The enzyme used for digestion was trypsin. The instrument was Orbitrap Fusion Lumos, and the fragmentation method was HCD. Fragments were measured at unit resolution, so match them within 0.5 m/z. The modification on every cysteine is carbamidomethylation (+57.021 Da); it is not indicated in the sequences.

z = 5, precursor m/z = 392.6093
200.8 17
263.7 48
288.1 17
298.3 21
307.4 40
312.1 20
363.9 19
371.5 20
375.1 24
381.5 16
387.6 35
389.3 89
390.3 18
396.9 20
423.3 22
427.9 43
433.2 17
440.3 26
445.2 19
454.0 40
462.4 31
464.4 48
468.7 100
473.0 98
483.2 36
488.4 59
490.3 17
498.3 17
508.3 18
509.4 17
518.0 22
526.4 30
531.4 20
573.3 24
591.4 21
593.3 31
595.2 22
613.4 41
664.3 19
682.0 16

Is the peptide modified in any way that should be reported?
No, none to report.

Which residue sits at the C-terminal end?
Arginine, symbol R.

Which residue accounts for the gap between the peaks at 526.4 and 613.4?
Difference 87.0, in line with serine (S) (residue mass 87.0).

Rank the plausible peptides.
AGSRYEKANQAGLSHTIR
Estimated confidence: 99%

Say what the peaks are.
288.1,y2
389.3,y3
526.4,y4
263.7,y4++
613.4,y5
307.4,y5++
427.9,y8++
664.3,b6
396.9,b7++
508.3,y4-H2O
390.3,y3 M+1

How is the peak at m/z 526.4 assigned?
Ion y4 is the peak at m/z 526.4: the last 4 residues (HTIR), charge 1+.

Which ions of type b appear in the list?
b6 and b7.

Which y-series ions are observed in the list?
y2, y3, y4, y5 and y8.